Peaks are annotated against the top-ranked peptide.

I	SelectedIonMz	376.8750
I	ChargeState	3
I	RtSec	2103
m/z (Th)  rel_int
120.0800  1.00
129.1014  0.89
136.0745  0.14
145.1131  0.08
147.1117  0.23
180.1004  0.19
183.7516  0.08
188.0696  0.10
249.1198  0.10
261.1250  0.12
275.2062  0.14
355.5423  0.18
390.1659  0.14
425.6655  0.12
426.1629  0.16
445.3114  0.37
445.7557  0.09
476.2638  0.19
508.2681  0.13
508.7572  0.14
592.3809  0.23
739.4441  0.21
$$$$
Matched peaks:
m/z 147.11: y1+
m/z 275.21: y2+
m/z 445.31: y4+
m/z 592.38: y5+
m/z 739.44: y6+
m/z 508.27: y8++
m/z 261.13: b2+
m/z 390.17: b3+
m/z 129.10: y1-H2O+
m/z 476.26: y8-CH4SO++
m/z 355.54: precursor-CH4SO+++
m/z 120.08: Imm-F
Potential peptides: {"IM[Oxidation]EFFGLKK": "99%"}
Modified residues: oxidation on M2; Chemical formula: C54H85N11O13S; Mass error: -1.5 ppm; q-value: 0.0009

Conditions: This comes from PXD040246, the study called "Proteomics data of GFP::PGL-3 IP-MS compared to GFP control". Sample origin: Caenorhabditis elegans. Digestion was done with trypsin. The fragmentation method was HCD, and the measurements were made on Orbitrap Exploris 480.